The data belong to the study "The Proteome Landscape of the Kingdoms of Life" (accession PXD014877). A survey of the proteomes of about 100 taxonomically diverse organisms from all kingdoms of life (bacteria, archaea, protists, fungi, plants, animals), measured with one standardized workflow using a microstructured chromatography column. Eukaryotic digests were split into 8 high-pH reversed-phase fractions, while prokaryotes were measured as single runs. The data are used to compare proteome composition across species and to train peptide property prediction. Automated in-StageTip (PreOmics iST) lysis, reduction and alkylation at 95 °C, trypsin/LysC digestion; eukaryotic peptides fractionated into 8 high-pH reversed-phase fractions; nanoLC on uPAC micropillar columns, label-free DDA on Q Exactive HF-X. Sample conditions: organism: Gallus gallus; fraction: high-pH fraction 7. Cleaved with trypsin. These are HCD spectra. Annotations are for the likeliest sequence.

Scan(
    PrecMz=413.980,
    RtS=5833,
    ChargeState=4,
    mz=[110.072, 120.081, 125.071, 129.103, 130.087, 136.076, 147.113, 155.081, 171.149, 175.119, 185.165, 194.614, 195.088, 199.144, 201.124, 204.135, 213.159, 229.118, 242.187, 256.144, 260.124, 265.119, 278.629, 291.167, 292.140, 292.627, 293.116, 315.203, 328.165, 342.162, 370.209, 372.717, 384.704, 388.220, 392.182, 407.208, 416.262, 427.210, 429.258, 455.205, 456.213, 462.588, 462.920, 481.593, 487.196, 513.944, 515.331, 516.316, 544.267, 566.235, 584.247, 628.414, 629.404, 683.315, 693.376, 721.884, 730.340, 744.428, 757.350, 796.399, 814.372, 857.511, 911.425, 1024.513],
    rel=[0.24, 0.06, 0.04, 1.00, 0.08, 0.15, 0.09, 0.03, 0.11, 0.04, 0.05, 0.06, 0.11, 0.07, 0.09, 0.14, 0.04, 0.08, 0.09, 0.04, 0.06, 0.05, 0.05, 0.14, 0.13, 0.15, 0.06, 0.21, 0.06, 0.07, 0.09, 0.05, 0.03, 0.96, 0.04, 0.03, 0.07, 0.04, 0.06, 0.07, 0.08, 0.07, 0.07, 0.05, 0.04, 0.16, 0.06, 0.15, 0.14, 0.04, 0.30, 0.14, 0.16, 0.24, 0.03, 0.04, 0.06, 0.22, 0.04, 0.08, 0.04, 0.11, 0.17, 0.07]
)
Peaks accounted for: 110.072 immonium H, 129.103 y1-H2O, 130.087 y1-NH3, 136.076 immonium Y, 147.113 y1, 155.081 internal PG, 185.165 internal VL-CO, 194.614 y4^2+, 195.088 internal GH, 201.124 internal EV-CO, 204.135 y2, 213.159 internal VL, 229.118 internal EV, 242.187 internal LK, 265.119 internal YE-CO, 291.167 y3, 292.140 internal PGH, 293.116 internal YE, 315.203 y6^2+, 370.209 y4-H2O, 372.717 y7^2+, 388.220 y4, 392.182 internal YEV, 429.258 y8^2+, 455.205 internal PGHY, 462.588 y12^3+, 462.920 y12^3+ isotope, 481.593 y13^3+, 487.196 internal GHYE, 513.944 y14^3+, 516.316 y5, 584.247 internal PGHYE, 629.404 y6, 683.315 internal PGHYEV, 693.376 y12^2+, 721.884 y13^2+, 744.428 y7, 796.399 b7, 857.511 y8, 1024.513 b9
Proposed peptide: LPGHYEVLDLKPSGK
Certainty: 99%
Also possible: none found
Molecular formula: C76H121N19O22 | Explained intensity: 78% | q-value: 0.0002 | Observed mass: 1651.891 Da